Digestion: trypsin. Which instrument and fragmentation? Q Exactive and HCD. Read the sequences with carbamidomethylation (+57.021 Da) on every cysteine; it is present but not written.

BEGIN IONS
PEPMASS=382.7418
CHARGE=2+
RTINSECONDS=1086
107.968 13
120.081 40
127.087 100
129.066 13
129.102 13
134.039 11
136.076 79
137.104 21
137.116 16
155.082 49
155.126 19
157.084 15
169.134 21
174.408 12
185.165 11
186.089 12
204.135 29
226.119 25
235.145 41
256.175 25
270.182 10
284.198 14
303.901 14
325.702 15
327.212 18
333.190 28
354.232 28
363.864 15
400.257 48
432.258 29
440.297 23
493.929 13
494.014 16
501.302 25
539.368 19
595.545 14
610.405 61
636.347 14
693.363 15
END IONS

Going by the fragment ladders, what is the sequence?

The neutral mass calculated from the precursor m/z 382.7418 and charge 2+ is 763.469 Da.

The y ions, taken from the C-terminus, build up from water plus a proton (19.018):
y1 155.126: +136.108 = K(+8.01)
y2 256.175: +101.049 = T
y3 327.212: +71.037 = A
y4 440.297: +113.085 = L/I
y5 539.368: +99.071 = V
y6 610.405: +71.037 = A
From the end of the y ladder to the whole peptide (MH+): 154.07 = maybe G + P; order not shown

From a start of one proton (1.007), the b ions read from the N-terminal end:
b2 155.082: +154.075 = maybe G + P; order not shown
b3 226.119: +71.037 = A

The steps fix <gap 154.075>AVLATK[+8.0142], where a mass stands for residues that they leave open. L stands for leucine or isoleucine, which have the same mass.

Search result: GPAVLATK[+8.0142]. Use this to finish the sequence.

154.075: GP, 154.074 by calculation
The whole peptide comes to 763.468 Da, against 763.469 measured.

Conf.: confident, 99%
Fragment ions: 127.087 [a2], 137.116 [y1-H2O], 155.082 [b2], 155.126 [y1], 226.119 [b3], 256.175 [y2], 284.198 [int AVL], 327.212 [y3], 354.232 [y7++], 440.297 [y4], 539.368 [y5], 610.405 [y6]